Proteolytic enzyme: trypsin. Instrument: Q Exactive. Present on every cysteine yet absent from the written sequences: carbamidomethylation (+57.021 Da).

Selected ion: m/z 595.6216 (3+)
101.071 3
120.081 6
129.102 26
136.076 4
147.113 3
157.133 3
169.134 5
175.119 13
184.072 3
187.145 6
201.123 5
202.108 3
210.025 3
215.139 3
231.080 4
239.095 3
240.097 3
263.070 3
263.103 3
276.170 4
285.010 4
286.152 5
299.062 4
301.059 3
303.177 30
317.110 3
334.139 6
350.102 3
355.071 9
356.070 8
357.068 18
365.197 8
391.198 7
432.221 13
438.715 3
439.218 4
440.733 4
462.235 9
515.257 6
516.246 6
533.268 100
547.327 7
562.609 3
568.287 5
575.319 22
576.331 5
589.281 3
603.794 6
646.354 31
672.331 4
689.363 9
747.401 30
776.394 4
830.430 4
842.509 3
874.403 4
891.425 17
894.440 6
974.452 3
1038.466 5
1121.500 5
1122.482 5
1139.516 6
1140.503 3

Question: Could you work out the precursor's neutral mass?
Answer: The expression (m/z − 1.00728) × 3 evaluates to 1783.843 Da.

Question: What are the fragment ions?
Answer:
* 175.12 = y1+
* 303.18 = y2+
* 432.22 = y3+
* 533.27 = y4+
* 646.35 = y5+
* 747.40 = y6+
* 894.44 = y7+
* 276.17 = b2+
* 391.20 = b3+
* 462.24 = b4+
* 575.32 = b5+
* 689.36 = b6+
* 776.39 = b7+
* 891.43 = b8+
* 1038.47 = b9+
* 1139.52 = b10+
* 286.15 = y2-NH3+
* 515.26 = y4-H2O+
* 516.25 = y4-NH3+
* 365.20 = y6-H2O++
* 438.72 = y7-H2O++
* 672.33 = b6-NH3+
* 874.40 = b8-NH3+
* 1121.50 = b10-H2O+
* 1122.48 = b10-NH3+
* 547.33 = a5+
* 187.15 = internal TI-CO
* 215.14 = internal TI
* 263.07 = internal DM[+15.9949]
* 263.10 = internal FD
* 317.11 = internal NSD
* 334.14 = internal FDA
* 350.10 = internal SDM[+15.9949]
* 101.07 = Imm-Q
* 120.08 = Imm-F

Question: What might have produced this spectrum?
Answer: KFDAINSDM[+15.9949]TITEQR, probability 0.99

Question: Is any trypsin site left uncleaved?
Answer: 1 found, after K1.

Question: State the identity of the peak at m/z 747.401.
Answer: That's y6+ at m/z 747.401, in other words the last 6 residues (TITEQR), charge 1+.

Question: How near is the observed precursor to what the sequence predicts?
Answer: The error is +1.1 ppm, given a calculated m/z of 595.6210.

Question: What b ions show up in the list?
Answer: b2, b3, b4, b5, b6, b7, b8, b9 and b10.